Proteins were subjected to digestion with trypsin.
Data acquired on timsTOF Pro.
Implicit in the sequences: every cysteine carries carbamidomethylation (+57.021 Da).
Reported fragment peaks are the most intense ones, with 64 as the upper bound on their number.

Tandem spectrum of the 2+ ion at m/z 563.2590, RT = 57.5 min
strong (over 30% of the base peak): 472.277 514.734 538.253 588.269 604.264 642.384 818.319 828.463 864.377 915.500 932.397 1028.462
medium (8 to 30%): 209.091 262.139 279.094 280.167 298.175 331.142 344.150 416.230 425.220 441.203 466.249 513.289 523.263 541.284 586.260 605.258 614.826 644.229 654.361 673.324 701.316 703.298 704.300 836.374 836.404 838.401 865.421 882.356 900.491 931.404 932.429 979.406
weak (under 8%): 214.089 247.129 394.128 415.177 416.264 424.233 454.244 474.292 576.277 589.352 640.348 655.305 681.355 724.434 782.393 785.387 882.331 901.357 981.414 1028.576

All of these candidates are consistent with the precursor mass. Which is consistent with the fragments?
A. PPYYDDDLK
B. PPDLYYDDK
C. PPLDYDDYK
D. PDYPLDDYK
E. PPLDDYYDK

It is E, PPLDDYYDK. Per candidate, the matched b and y ions number 4 for A, 7 for B, 7 for C, 4 for D and 11 for E.

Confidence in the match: confident, 99%
Explained peaks:
- y(2), 262.139
- internal DDY, 394.128
- internal PLDD, 441.203
- y(8) 2+, 514.734
- b(5), 538.253
- y(4), 588.269
- internal PLDDY, 604.264
- a(6), 673.324
- b(6), 701.316
- y(5), 703.298
- y(6), 818.319
- b(7), 864.377
- y(7), 931.404
- b(8), 979.406
- y(8), 1028.462